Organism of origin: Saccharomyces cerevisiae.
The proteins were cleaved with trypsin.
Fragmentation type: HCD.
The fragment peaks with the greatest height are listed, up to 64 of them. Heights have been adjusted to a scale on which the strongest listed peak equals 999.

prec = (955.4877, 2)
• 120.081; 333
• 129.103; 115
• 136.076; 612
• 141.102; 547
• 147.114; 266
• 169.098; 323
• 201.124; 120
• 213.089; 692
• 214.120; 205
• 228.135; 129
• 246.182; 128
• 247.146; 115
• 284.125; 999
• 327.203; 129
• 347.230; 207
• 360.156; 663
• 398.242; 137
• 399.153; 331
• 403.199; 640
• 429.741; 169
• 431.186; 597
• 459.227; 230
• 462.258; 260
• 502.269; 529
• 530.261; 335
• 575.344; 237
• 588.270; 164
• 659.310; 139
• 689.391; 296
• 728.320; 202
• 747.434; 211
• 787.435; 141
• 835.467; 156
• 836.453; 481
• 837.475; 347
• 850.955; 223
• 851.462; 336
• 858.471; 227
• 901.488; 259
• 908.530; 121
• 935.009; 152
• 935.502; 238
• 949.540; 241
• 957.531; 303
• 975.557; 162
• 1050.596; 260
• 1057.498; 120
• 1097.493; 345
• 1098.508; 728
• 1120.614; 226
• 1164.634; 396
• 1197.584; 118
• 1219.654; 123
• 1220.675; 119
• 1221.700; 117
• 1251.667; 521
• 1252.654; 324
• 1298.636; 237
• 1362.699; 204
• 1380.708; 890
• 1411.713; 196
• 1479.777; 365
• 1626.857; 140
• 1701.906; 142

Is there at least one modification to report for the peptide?
Yes. Modification(s): deamidation on N14.

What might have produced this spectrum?
APDFVESNTIFNLN(deam)TVK
Probability: 0.99

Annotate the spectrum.
147.114: y1
246.182: y2
347.230: y3
462.258: y4
575.344: y5
689.391: y6
836.453: y7
949.540: y8
1050.596: y9
1164.634: y10
1251.667: y11
1380.708: y12
1479.777: y13
1626.857: y14
169.098: b2
284.125: b3
530.261: b5
659.310: b6
129.103: y1-H2O
1362.699: y12-H2O
728.320: b7-H2O
1057.498: b10-NH3
141.102: a2
502.269: a5
201.124: internal-TV
213.089: internal-PD
228.135: internal-NL
247.146: internal-FV
360.156: internal-PDF
459.227: internal-PDFV
588.270: internal-PDFVE
120.081: F immonium

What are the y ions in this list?
y1, y2, y3, y4, y5, y6, y7, y8, y9, y10, y11, y12, y13 and y14.

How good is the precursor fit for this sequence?
theoretical_mz=955.4807; error=+7.3 ppm.